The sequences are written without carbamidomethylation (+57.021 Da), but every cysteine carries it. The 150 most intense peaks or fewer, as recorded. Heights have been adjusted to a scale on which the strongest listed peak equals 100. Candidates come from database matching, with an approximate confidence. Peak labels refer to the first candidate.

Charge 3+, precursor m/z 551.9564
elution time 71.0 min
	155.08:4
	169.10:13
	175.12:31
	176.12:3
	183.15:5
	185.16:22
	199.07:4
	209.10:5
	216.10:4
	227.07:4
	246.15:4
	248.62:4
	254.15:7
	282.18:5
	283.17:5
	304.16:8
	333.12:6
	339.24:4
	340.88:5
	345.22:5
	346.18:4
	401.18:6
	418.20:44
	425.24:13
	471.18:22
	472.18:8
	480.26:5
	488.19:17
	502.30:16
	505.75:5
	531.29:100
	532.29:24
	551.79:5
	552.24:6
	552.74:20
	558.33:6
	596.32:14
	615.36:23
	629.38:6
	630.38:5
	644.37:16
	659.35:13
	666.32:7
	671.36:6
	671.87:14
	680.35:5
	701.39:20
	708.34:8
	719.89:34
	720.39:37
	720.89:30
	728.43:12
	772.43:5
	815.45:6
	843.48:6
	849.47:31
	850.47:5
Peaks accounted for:
169.10 b2+
175.12 y1+
176.12 y1+ isotope
254.15 b5-NH3++
282.18 b3+
304.16 y2+
339.24 int. PIK
401.18 y3-NH3+
418.20 y3+
505.75 b10++
531.29 y4+
532.29 y4+ isotope
644.37 y5+
701.39 y6+
Putative peptide: APIKNEADNGLLNER (99%)
PTMs: none
Molecular formula: C69H116N22O25
Measured neutral mass: 1652.847 Da
Residues whose order the peaks leave open: A1-P2, K4-N9
Probable second peptide in the scan: HAASLNGGVPGVLHGNR (3+), giving b2+ 209.10, y3+ 346.18, y5+ 596.32, b8+ 708.34, y8+ 849.47

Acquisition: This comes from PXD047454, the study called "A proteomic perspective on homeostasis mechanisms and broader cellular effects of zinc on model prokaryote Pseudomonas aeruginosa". Sampled organism(s): Pseudomonas aeruginosa PAO1. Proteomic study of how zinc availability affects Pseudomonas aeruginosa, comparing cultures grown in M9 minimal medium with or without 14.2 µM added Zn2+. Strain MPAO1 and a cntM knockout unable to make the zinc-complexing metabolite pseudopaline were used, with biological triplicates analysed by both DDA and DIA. Conditions of this sample: material: cells; medium: M9 minimal medium; time: 16 h (mid-log phase). Protein cleavage by trypsin. MS instrument: Q Exactive.